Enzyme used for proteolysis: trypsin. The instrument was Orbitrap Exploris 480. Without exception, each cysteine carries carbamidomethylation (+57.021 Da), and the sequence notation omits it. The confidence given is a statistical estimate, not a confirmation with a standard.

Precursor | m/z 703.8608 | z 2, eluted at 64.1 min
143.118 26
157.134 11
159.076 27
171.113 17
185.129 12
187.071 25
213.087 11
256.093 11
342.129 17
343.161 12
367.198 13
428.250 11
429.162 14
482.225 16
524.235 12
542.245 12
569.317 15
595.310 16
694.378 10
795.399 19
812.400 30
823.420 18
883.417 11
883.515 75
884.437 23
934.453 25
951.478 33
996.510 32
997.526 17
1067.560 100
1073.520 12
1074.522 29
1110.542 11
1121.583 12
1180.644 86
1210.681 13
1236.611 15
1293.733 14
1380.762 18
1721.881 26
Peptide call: GLDGIQEVIDYGK - high
Modifications: none; Monoisotopic mass: 1405.7089 Da; Precursor mass error: -1.3 ppm; Share of listed intensity explained: 24%; Backbone bonds with an ion: 9 of 12; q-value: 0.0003; Measured neutral mass: 1405.707 Da; Order not shown by the fragments: G1-L2, Y11-K13
Matched peaks: a2 143.118, b2 171.113, b4 343.161, y3 367.198, y4 482.225, y5 595.310, y6 694.378, y7 823.420, y8-NH3 934.453, y8 951.478, y10 1121.583, y11 1236.611